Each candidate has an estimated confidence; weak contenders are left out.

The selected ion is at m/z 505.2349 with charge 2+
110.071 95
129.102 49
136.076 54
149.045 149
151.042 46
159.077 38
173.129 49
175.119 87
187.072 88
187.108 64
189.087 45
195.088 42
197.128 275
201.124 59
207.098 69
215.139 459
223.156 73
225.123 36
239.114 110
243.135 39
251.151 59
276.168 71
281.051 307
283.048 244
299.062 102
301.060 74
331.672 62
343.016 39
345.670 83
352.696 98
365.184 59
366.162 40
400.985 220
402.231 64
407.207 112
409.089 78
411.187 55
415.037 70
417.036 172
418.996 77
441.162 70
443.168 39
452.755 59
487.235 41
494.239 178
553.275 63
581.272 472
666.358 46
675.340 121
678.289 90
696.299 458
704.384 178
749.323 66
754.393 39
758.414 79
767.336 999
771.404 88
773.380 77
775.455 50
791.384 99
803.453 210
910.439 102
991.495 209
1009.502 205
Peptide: EIADSSMTR
Match confidence: 0.99
Modified residues: none | Intensity explained: 40% | Bonds covered: 7 of 8 | Protein match: Protein SON (SON, P18583) | Observed mass: 1008.455 Da | Order not fixed by the main ion series: E1-I2
Marked peaks:
ion	m/z
y7	767.34
y5	581.27
a2	215.14
y6	696.30
y4	494.24
y3	407.21
y6-18	678.29
internal AD	187.07
y1	175.12
y2	276.17
y7-18	749.32
b4-18	411.19
b2	243.14
internal AD-28	159.08
b2-18	225.12

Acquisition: The sample derives from Homo sapiens. Experimental condition: material: primary tumor tissue (colon); clinical group: colorectal adenocarcinoma; extract: HLA class I peptides (W6/32 immunoprecipitation). Sample preparation did not include digestion with a protease. Instrument = Orbitrap Ascend.